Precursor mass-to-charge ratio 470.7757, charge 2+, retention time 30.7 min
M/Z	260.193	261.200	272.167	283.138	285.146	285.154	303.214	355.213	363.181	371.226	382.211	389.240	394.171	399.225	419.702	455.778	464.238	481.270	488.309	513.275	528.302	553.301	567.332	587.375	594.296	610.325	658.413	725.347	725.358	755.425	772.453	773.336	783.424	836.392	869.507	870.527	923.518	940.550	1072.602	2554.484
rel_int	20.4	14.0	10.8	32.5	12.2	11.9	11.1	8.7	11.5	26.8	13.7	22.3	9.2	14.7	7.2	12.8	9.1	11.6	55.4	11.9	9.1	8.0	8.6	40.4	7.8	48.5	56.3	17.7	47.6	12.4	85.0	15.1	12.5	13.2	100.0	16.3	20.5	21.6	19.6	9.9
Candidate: APNAVVEIK
Match probability: 0.99
Other contenders: none in contention
Modified residues: none | Elemental formula: C42H73N11O13 | Calculated monoisotopic mass: 939.5389 Da | Explained intensity: 56% | Cleavages seen: 7 of 8 | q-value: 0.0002 | Taxon: Caulobacter vibrioides | Measured neutral mass: 939.537 Da | Cleavage: one end was not made by the enzyme
Peak identities: 260.19 -> y2, 389.24 -> y3, 488.31 -> y4, 587.38 -> y5, 658.41 -> y6, 772.45 -> y7, 869.51 -> y8, 283.14 -> b3, 371.23 -> y3-18, 755.43 -> y7-17, 940.55 -> precursor, 285.15 -> NAV internal, 399.23 -> AVVE internal

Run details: Sample origin: Caulobacter vibrioides NA1000. Sample details: strain: NA1000; material: whole cells. Digestion: trypsin. Instrument: timsTOF Pro.